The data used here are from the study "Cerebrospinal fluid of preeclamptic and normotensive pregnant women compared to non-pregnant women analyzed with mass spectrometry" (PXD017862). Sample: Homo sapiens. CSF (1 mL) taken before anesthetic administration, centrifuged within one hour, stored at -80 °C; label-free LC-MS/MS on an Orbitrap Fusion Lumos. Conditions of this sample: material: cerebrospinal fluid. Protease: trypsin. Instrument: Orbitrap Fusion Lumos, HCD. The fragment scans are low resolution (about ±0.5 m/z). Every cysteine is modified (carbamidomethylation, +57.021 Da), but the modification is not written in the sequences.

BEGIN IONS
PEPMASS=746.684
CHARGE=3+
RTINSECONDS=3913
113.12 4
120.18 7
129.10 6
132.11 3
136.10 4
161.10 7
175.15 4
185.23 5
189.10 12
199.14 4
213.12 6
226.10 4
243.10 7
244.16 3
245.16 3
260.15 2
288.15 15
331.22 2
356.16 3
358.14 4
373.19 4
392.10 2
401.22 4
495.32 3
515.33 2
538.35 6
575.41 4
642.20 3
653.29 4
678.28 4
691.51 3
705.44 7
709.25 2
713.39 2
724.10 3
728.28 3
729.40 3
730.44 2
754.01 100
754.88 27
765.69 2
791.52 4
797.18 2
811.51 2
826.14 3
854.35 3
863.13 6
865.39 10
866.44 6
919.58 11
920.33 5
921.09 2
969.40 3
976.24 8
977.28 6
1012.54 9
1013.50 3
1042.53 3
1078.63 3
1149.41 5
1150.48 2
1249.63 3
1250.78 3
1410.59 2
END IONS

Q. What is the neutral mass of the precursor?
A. It is 2237.030 Da, since (m/z − 1.00728) × 3 gives that value.

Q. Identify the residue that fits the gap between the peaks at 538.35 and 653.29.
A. With a residue mass of 115.03, aspartate (D) matches the gap of 114.94.

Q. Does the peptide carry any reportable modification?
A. No reportable modification.

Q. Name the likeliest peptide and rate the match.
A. MVLLCDPPYHFPDDLSYR, probability 0.99

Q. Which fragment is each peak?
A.
  175.15 y1 +R
  538.35 y4 +LSY
  653.29 y5 +D
  865.39 y7 +PD
  1012.54 y8 +F
  1149.41 y9 +H
  575.41 y9^2
  705.44 y11^2 +PY
  754.01 y12^2 +P
  120.18 imm(F)
  136.10 imm(Y)
  866.44 y7+i
  1013.50 y8+i
  1150.48 y9+i

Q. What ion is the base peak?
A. m/z 754.01: y12^2, the last 12 residues (PPYHFPDDLSYR), charge 2+.

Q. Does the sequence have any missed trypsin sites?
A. No missed cleavages.